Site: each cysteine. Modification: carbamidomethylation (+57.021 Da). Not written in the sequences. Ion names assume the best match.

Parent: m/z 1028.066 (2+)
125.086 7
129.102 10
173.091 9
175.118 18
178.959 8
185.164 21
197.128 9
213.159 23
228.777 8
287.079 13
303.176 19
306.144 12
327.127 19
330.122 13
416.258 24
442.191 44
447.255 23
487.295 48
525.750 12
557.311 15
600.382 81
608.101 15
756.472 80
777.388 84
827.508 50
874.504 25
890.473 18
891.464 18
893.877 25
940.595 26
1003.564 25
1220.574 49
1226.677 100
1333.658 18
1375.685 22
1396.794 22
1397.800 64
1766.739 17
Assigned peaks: 175.118 (y_1 +R), 303.176 (y_2 +Q), 416.258 (y_3 +L), 487.295 (y_4 +A), 600.382 (y_5 +L), 756.472 (y_7 +GV), 827.508 (y_8 +A), 940.595 (y_9 +L), 1226.677 (y_12 +GND), 1396.794 (y_14 +GL), 213.159 (b_2 +VI), 185.164 (a_2), 1397.800 (y_14 isotope)
Leading candidate: VIESTQGLGNDLAGVLALQR selected as M+1 - 90%
PTMs: none | Elemental formula: C88H152N26O30 | Cleavages seen: 11 of 19 | Protein: Spectrin beta chain, non-erythrocytic 2 (SPTBN2, O15020) | Taxon: Homo sapiens | Order not shown by the fragments: V1-I2, E3-Q6, G7-L8, G9-D11, G14-V15

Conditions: This one is from Homo sapiens. Protease: trypsin. Fragmentation | HCD.